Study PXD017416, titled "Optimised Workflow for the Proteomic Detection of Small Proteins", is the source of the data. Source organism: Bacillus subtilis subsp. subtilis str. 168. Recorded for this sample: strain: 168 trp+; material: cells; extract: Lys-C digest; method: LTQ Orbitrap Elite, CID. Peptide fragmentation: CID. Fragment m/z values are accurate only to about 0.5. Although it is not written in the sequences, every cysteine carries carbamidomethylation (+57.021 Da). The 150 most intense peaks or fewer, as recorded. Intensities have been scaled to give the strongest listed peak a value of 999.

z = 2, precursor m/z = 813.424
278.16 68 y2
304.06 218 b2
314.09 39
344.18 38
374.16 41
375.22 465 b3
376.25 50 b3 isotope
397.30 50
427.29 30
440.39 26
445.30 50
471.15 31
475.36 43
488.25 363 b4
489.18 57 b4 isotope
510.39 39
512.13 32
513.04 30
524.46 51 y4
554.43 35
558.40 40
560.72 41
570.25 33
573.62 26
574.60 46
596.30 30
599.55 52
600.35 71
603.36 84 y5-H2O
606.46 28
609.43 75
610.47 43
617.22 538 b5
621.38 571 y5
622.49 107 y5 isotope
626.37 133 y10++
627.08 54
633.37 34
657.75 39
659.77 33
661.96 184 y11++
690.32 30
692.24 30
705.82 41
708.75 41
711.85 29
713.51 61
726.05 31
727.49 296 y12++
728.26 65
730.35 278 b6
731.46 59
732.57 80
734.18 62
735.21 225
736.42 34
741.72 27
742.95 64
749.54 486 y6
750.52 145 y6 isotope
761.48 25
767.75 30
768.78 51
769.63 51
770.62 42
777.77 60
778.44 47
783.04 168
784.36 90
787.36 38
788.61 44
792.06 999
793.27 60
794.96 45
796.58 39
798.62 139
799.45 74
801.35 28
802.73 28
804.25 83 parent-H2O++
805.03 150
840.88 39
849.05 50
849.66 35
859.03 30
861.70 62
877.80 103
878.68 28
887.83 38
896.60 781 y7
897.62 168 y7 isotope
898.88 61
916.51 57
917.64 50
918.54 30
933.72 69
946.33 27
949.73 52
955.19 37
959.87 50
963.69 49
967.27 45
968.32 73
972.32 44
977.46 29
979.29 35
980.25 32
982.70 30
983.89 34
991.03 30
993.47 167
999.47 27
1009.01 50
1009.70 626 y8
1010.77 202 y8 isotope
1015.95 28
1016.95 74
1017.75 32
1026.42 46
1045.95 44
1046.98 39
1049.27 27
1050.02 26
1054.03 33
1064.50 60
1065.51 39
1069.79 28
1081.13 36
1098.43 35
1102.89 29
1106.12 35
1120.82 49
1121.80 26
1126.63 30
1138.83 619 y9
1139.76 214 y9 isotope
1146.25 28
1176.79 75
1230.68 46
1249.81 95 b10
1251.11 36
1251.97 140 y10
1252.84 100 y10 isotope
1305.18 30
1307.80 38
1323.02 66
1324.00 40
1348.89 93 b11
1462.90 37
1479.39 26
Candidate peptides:
1. (+43.01)-EMALELFKPFVMK (90%)
PTMs: carbamylation on the N-terminus; Molecular formula: C76H120N16O19S2; Calculated monoisotopic mass: 1624.8357 Da; Protein's organism: Bacillus subtilis; Order not shown by the fragments: M12-K13